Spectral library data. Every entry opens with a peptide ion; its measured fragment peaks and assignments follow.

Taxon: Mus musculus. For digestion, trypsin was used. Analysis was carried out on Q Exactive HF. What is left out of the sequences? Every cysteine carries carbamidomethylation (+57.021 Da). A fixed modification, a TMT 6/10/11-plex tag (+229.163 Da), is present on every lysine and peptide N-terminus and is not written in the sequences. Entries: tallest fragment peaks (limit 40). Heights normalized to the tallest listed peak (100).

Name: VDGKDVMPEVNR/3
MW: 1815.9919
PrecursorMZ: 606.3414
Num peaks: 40
110.072 16
112.087 9 immonium R-NH3
158.093 13 y1-NH3
173.150 9
175.119 46 y1
188.160 10
199.108 9 int PE-CO
227.103 23 int PE
230.171 100 cleaved tag
255.109 8
272.136 12 y2-NH3
301.244 14 a1
329.239 12 b1
376.276 17
388.231 22 y3
444.266 29 b2
486.788 8
487.291 66 b5++
530.313 8 int DGK
536.326 7
536.825 36 b6++
588.347 12
597.301 7 y5-NH3
601.317 10
602.348 30 b7++
614.328 21 y5
687.375 23 y10++
701.391 8
715.394 22 b9++
744.889 8 y11++
745.371 13 y6
815.444 9
816.448 12
829.943 13
830.443 16
831.445 18
844.435 32 y7
1216.622 8
1219.618 7
1502.753 8
Certainty: 99%